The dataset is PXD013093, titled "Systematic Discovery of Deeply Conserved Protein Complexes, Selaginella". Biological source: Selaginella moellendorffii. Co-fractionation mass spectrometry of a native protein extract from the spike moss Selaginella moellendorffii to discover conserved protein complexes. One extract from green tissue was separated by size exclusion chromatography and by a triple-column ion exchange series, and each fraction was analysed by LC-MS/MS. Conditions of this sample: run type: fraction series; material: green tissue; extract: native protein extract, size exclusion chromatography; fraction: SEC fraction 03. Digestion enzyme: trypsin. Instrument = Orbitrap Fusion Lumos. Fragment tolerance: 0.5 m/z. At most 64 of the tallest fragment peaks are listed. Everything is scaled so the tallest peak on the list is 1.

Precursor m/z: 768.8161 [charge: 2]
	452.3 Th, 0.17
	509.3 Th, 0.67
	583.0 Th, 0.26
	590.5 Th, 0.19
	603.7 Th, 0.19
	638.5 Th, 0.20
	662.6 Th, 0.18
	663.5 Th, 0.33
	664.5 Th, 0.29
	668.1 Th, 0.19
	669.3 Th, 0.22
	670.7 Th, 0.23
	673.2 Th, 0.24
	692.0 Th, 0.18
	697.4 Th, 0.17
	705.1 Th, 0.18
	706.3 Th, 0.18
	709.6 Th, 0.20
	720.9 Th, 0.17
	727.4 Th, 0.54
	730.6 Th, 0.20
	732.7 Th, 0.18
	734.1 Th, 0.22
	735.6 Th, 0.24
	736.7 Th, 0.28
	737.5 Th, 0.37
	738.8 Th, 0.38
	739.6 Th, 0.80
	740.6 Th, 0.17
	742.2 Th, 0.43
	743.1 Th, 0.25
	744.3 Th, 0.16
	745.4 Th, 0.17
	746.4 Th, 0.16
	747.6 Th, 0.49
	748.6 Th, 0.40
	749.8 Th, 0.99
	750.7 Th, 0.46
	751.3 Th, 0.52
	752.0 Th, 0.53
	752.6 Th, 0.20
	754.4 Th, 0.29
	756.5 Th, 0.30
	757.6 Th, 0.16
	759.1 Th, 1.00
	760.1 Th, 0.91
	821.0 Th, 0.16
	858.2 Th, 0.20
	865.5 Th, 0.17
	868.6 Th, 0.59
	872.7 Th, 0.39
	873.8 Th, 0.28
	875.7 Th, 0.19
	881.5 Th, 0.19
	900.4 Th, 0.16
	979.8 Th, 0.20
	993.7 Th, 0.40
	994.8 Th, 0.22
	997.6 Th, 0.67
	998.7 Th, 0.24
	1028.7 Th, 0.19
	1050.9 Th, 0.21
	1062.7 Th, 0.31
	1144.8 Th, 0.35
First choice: YGGDFEETEGYGGR, probability 0.99
Modifications: none
Formula: C66H89N17O26
Precursor error: +0.8 ppm
Share of listed intensity explained: 22%
From protein: Uncharacterized protein (SELMODRAFT_446260, D8SPX1)
Observed mass: 1535.618 Da
Residues whose order the peaks leave open: Y1-D4, Y11-R14
Peak identities: 452.3 (y4), 509.3 (y5), 638.5 (y6), 669.3 (b6), 739.6 (y7), 740.6 (y7 isotope), 868.6 (y8), 881.5 (b8-H2O), 997.6 (y9), 998.7 (y9 isotope), 1028.7 (b9), 1144.8 (y10)